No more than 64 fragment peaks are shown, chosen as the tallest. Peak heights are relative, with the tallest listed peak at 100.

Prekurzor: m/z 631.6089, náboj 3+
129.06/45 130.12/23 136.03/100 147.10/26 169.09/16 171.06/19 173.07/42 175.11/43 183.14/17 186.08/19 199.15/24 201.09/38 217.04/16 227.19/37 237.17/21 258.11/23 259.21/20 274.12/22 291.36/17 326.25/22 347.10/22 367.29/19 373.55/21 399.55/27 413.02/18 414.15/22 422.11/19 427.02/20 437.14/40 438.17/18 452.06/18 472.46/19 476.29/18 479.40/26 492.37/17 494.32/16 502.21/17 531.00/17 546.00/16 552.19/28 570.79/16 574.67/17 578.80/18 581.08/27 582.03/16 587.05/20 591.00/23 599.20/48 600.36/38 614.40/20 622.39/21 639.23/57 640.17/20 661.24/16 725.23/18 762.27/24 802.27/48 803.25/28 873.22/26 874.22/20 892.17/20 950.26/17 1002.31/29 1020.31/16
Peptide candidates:
#1 HVQSM[Oxidation]YEEAYSDYVR (0.99)
Modified residues: oxidation on M5 | Chemical formula: C82H117N21O29S | Precursor error: +0.1 ppm | Explained intensity: 36% | Backbone bonds with an ion: 12 of 14 | Protein's organism: Rattus norvegicus | Residues whose order the peaks leave open: H1-V2
Matched peaks: imm(Y) (136.03), y5 (639.23), y6 (802.27), b5 (599.20), y1 (175.11), y3 (437.14), y8 or b8-H2O (1002.31), y6 isotope (803.25), y4 (552.19), b6 (762.27), b3-H2O (347.10), y2 (274.12), b2 (237.17), y5 isotope (640.17), b4 (452.06), b3 2+ (183.14), b8 (1020.31)

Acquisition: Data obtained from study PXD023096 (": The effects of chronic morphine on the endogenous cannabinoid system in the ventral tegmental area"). Taxonomy: Rattus norvegicus. Sample conditions: strain: Sprague Dawley; material: ventral tegmental area tissue; extract: RIPA lysate, SDS-PAGE in-gel trypsin digest. For these measurements the instrument was Orbitrap Fusion Lumos. Expect fragment mass errors of up to 0.5 m/z.